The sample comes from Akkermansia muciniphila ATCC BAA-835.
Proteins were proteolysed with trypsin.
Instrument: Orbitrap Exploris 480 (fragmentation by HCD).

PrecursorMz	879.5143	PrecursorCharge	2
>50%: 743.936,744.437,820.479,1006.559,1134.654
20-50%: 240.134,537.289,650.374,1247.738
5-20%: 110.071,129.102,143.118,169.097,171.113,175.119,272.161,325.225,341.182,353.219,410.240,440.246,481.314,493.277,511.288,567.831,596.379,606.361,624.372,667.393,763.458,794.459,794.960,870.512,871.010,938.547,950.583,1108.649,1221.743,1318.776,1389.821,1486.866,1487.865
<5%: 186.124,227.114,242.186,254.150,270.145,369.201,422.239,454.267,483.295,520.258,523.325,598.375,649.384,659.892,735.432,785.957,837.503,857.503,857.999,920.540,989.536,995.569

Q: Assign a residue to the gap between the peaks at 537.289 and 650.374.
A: Spacing 113.085 -> leucine or isoleucine (L/I), residue mass 113.084.

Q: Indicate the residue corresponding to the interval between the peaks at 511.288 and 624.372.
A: The observed gap, 113.084, agrees with the residue mass of leucine or isoleucine (L/I), 113.084.

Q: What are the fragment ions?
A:
y1 175.119
y3 369.201
y5 537.289
y6 650.374
y7 763.458
y8 820.479
y9 1006.559
y10 1134.654
y10 2+ 567.831
y11 1247.738
y14 1486.866
y14 2+ 743.936
y15 2+ 794.459
b2 171.113
b3 272.161
b5 440.246
b6 511.288
b7 624.372
b9 938.547
b10 995.569
b11 1108.649
b12 1221.743
b13 2+ 659.892
b14 1389.821
y5-NH3 520.258
y9-NH3 989.536
b3-H2O 254.150
b5-H2O 422.239
b6-H2O 493.277
b7-H2O 606.361
b9-H2O 920.540
a2 143.118
a6 483.295
a7 596.379
p-H2O 2+ 870.512
int PA 169.097
int PAA 240.134
int LK 242.186
int TPA 270.145
int TPAA 341.182
int PAAL 353.219
int PAALK 481.314
int PAALKW 667.393
Imm-H 110.071
y14 2+ M+1 744.437
y15 2+ M+1 794.960
p-H2O 2+ M+1 871.010
y14 M+1 1487.865

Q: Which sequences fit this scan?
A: GLTPAALKWGILPAGHR
Posterior probability: 0.99
Alternatives: none in contention

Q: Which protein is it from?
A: Methionine--tRNA ligase (Amuc_2103, B2UPN4), residues 502 to 518.

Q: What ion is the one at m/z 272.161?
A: The m/z 272.161 peak is b3, meaning the first 3 residues (GLT), charge 1+.

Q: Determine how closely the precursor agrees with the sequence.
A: The calculated m/z comes out at 879.5123, for an error of +2.3 ppm.